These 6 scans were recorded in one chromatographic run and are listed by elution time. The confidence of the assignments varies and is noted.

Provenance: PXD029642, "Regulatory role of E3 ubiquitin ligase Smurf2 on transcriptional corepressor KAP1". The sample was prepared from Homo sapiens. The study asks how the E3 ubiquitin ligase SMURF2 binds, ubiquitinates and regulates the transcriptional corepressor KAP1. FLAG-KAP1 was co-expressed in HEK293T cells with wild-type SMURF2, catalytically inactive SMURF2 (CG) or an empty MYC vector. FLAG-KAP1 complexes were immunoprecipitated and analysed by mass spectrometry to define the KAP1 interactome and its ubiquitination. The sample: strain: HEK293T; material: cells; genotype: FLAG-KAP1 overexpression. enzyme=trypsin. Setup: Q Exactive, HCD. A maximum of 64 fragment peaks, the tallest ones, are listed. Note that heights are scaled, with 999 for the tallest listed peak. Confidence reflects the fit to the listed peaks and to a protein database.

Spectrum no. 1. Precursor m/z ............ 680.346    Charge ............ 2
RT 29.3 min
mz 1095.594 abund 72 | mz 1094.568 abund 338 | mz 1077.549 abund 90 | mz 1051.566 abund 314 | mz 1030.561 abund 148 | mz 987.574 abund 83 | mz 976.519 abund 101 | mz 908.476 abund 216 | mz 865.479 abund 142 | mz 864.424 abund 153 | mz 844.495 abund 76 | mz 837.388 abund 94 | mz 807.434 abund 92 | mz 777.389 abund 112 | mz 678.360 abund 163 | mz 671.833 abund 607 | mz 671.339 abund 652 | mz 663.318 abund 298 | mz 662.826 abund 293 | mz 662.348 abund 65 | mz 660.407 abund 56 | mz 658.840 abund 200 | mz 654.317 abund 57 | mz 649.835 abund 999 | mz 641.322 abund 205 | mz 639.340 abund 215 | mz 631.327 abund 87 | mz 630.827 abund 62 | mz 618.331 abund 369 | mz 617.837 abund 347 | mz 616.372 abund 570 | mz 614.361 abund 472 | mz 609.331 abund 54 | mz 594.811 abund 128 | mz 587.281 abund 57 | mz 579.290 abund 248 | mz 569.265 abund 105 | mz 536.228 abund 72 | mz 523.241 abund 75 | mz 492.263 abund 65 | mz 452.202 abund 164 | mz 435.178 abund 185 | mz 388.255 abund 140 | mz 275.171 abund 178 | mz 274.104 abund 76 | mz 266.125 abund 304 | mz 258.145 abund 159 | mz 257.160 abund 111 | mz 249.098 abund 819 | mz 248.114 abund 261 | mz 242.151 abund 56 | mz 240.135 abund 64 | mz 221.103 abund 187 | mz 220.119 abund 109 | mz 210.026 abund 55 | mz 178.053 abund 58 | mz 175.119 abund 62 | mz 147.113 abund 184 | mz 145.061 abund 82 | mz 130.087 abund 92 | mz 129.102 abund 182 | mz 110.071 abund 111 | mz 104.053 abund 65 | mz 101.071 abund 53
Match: QHWTM(ox)TK(carb)IQK
Certainty: 90%
Mods: oxidation on M5 and carbamylation on K7 | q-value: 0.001 | Protein match: Transcription intermediary factor 1-beta (TRIM28, Q13263) | Location: 331-340
Annotation: 249.098 = b2-NH3; 671.339 = p-H2O^2+; 671.833 = p-NH3^2+; 1094.568 = y8; 266.125 = b2; 248.114 = b2-H2O; 908.476 = y7; 435.178 = b3-NH3; 147.113 = y1; 129.102 = y1-H2O; 275.171 = y2; 452.202 = b3; 258.145 = y2-NH3; 1030.561 = y8-CH4SO; 388.255 = y3; 110.071 = imm(H); 257.160 = y2-H2O; 130.087 = y1-NH3; 807.434 = y6; 1077.549 = y8-NH3; 536.228 = b4-NH3; 104.053 = imm(M); 660.407 = y5; 101.071 = a1

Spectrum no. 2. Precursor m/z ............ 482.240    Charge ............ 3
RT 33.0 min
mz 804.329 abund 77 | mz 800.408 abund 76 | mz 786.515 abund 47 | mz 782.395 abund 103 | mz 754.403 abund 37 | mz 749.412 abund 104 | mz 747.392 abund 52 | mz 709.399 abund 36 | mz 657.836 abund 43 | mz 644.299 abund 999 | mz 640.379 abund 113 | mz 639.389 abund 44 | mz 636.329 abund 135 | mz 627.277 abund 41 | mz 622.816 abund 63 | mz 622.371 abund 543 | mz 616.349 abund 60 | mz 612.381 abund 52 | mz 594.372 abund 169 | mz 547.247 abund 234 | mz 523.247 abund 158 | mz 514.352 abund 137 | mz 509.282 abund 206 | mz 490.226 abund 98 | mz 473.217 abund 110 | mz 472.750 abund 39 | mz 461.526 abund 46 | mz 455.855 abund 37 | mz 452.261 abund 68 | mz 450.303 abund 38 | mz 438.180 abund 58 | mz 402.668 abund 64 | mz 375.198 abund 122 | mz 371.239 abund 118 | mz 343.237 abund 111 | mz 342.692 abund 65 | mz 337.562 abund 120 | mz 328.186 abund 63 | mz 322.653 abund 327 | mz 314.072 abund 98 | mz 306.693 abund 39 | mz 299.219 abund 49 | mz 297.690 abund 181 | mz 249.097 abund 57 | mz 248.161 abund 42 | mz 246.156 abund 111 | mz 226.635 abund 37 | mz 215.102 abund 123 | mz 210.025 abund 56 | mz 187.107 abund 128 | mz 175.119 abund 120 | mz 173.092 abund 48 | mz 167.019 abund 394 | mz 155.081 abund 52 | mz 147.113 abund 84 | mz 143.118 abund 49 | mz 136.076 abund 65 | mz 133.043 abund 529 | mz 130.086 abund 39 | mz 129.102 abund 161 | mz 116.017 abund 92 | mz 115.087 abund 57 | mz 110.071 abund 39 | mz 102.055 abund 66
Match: EALRGIC(cam)PGDEAR via the M+1 peak
Certainty: 99%
Mods: carbamidomethylation on C7 | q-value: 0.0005 | Protein match: Zinc finger protein 620 (ZNF620, Q6ZNG0) | Location: 81-93
Annotation: 644.299 = y6; 622.371 = b6-H2O; 133.043 = imm(C(cam)); 322.653 = y6^2+; 547.247 = y5; 509.282 = b5-H2O; 375.198 = y3; 175.119 = y1; 640.379 = b6; 246.156 = y2; 782.395 = b7-H2O; 490.226 = y4; 804.329 = y7; 800.408 = b7; 452.261 = b4-H2O; 102.055 = a1; 402.668 = y7^2+; 612.381 = a6; 155.081 = internal PG; 173.092 = a2; 657.836 = y12^2+; 627.277 = y6-NH3; 226.635 = b4-H2O^2+

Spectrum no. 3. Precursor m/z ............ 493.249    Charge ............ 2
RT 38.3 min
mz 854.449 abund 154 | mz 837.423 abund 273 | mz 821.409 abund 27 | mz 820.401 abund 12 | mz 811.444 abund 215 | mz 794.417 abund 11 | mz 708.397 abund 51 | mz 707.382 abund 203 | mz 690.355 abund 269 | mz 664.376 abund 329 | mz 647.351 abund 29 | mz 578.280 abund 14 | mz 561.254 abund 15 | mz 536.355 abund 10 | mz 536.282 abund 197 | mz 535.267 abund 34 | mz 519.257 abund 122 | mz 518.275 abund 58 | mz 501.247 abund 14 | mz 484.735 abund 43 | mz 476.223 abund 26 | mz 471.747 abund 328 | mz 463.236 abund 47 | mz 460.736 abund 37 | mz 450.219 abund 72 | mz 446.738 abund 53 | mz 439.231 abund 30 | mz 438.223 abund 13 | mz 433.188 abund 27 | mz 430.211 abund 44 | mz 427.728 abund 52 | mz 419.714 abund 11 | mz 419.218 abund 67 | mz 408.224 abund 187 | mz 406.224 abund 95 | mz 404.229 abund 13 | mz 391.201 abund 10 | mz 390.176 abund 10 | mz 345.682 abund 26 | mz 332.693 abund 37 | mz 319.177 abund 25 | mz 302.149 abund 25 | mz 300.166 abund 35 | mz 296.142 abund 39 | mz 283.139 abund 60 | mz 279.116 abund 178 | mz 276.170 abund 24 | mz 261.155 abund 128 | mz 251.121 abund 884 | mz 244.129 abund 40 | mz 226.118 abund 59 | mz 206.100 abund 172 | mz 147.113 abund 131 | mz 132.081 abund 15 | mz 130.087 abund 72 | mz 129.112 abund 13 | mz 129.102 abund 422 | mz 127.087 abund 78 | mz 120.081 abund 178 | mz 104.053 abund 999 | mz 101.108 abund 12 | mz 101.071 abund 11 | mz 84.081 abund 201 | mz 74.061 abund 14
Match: (carb)-MFKQFNK
Certainty: 65%
Could also be: MFK(carb)QFNK (25%)
Protein match: Transcription intermediary factor 1-beta (TRIM28, Q13263) | Location: 768-774
Annotation for the leading candidate: 104.053 = imm(M); 129.102 = y1-H2O; 664.376 = y5; 811.444 = y6; 84.081 = imm(K-NH3); 536.282 = y4; 408.224 = y3; 120.081 = imm(F); 147.113 = y1; 261.155 = y2; 519.257 = y4-NH3; 406.224 = y6^2+; 130.087 = y1-NH3; 450.219 = b3; 518.275 = y4-H2O; 484.735 = p-NH3^2+; 244.129 = y2-NH3; 332.693 = y5^2+; 647.351 = y5-NH3; 433.188 = b3-NH3; 276.170 = internal FK; 561.254 = b4-NH3; 578.280 = b4; 404.229 = internal FKQ; 101.108 = imm(K); 101.071 = imm(Q); 794.417 = y6-NH3; 391.201 = y3-NH3; 390.176 = internal QFN

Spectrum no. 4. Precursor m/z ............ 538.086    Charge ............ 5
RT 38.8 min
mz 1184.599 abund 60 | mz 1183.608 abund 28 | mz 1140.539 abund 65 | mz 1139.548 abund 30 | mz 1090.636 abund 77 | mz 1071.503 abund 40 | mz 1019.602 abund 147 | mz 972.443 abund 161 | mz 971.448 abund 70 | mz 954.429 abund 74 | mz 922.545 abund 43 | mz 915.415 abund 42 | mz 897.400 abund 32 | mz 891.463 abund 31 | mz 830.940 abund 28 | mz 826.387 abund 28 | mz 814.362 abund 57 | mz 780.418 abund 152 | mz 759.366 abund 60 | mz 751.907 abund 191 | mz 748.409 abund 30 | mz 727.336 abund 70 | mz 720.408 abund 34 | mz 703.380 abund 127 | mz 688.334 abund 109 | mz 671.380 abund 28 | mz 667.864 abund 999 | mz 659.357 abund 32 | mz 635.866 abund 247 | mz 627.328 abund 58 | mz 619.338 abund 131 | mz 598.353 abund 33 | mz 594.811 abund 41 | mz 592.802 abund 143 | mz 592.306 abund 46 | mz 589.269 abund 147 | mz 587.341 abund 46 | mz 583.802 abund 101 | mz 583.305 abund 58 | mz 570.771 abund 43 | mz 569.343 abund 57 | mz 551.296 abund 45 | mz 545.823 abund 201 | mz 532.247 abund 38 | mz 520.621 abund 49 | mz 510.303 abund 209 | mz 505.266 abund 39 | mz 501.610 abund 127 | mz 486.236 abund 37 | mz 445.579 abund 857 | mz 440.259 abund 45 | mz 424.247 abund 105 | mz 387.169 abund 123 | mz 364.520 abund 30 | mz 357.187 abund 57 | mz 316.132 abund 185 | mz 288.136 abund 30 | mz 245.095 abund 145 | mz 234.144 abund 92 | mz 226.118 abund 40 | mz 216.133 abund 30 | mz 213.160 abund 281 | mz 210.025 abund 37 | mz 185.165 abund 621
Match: IVAERPGTNSTGPAPM(ox)APPRAPGPLSK via the M+1 peak
Certainty: 50%
Could also be: IVAERPGTN(deam)STGPAPM(ox)APPRAPGPLSK (35%)
Protein match: Transcription intermediary factor 1-beta (TRIM28, Q13263) | Location: 408-434
Annotation for the leading candidate: 667.864 = y13^2+; 445.579 = y13^3+; 185.165 = a2; 213.160 = b2; 635.866 = y13-CH4SO^2+; 510.303 = y10^2+; 545.823 = y11^2+; 751.907 = y15^2+; 316.132 = internal APM(ox); 780.418 = y16^2+; 1019.602 = y10; 245.095 = internal PM(ox); 619.338 = y12^2+; 703.380 = y14^2+; 501.610 = y15^3+; 387.169 = internal APM(ox)A; 583.802 = b12-NH3^2+; 234.144 = y2; 1090.636 = y11; 583.305 = y18^3+; 569.343 = b5; 357.187 = internal AER; 520.621 = y16^3+; 587.341 = y12-CH4SO^2+; 592.306 = b12^2+; 922.545 = y9; 226.118 = internal GPA; 598.353 = y6; 659.357 = y13-NH3^2+; 216.133 = y2-H2O; 1183.608 = b12; 671.380 = y14-CH4SO^2+; 830.940 = y17^2+

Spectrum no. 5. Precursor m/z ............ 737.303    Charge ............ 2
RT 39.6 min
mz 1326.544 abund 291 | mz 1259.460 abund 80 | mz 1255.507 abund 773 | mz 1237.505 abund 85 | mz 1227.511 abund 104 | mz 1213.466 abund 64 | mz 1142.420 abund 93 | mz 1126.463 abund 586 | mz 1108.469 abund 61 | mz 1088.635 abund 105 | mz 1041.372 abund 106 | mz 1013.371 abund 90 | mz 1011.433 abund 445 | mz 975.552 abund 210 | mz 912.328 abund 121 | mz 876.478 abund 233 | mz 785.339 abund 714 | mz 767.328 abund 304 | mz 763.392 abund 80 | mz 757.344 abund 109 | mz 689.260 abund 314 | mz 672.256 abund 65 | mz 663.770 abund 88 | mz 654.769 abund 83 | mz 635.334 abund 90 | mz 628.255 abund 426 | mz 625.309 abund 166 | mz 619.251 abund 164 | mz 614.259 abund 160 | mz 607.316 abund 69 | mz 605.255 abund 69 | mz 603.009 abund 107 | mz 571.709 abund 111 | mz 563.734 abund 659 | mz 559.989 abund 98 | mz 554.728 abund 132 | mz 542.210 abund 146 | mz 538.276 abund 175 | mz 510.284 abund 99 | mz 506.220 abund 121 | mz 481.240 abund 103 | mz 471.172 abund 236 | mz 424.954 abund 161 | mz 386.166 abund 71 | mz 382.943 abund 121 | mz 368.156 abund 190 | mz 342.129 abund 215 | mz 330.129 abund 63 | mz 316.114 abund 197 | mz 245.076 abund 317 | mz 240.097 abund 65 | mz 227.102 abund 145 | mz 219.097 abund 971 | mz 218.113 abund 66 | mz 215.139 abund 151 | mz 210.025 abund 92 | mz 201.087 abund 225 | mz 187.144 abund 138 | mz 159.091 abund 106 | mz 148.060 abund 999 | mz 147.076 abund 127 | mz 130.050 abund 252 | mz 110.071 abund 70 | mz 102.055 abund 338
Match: LTWHSC(cam)PEDEAQ(deam)
Certainty: 99%
Mods: carbamidomethylation on C6 and deamidation on Q12 | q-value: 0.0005 | Protein match: Chromobox protein homolog 3 (CBX3, Q13185) | Location: 172-183
Annotation: 148.060 = y1; 219.097 = y2; 1255.507 = b10; 785.339 = b6; 563.734 = b9^2+; 1126.463 = b9; 1011.433 = b8; 628.255 = b10^2+; 102.055 = imm(E); 245.076 = internal ED; 689.260 = y6; 767.328 = b6-H2O; 1326.544 = b11; 130.050 = y1-H2O; 471.172 = internal PEDE; 201.087 = y2-H2O; 342.129 = internal PED; 316.114 = internal DEA; 538.276 = b4; 625.309 = b5; 619.251 = b10-H2O^2+; 215.139 = b2; 542.210 = internal PEDEA; 227.102 = internal PE; 187.144 = a2; 554.728 = b9-H2O^2+; 506.220 = b8^2+; 757.344 = a6; 159.091 = imm(W); 1227.511 = a10; 510.284 = a4; 663.770 = b11^2+; 654.769 = b11-H2O^2+; 1259.460 = y10; 110.071 = imm(H); 330.129 = y3-H2O

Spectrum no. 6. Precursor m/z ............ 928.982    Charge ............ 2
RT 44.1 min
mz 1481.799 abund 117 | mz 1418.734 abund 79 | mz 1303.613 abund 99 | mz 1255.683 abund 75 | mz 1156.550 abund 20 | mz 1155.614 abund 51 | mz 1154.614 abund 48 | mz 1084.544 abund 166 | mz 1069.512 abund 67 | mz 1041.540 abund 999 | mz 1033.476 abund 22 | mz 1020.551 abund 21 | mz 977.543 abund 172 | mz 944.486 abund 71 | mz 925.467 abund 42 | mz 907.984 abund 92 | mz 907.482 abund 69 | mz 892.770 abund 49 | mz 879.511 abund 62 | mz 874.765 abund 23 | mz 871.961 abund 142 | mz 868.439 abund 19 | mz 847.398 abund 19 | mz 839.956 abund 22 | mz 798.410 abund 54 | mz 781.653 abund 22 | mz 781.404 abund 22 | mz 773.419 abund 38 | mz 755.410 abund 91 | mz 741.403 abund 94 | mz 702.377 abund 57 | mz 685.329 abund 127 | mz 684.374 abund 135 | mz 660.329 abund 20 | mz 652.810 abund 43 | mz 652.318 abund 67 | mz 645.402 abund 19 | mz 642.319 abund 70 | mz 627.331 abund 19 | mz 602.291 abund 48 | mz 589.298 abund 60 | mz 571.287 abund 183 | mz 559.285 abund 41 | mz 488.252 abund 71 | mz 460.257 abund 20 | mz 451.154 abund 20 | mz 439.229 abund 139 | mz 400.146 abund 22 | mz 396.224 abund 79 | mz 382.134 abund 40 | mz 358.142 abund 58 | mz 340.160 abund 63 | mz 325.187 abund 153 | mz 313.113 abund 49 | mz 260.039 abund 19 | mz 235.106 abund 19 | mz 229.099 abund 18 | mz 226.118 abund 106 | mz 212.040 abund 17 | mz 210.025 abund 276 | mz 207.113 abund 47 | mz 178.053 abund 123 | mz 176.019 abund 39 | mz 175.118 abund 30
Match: (carb)-APQVYTIPPPKEQM(ox)AK
Certainty: 40%
Annotation: 1041.540 = y9; 977.543 = y9-CH4SO; 325.187 = internal PQV; 871.961 = y15^2+; 439.229 = b4; 685.329 = b6-H2O; 1418.734 = y12; 1255.683 = y11; 488.252 = internal PQVY; 944.486 = y8; 340.160 = b3; 589.298 = internal PQVYT; 702.377 = internal PQVYTI; 798.410 = b7-H2O; 1155.614 = y10 isotope; 602.291 = b5; 1154.614 = y10; 839.956 = y15-CH4SO^2+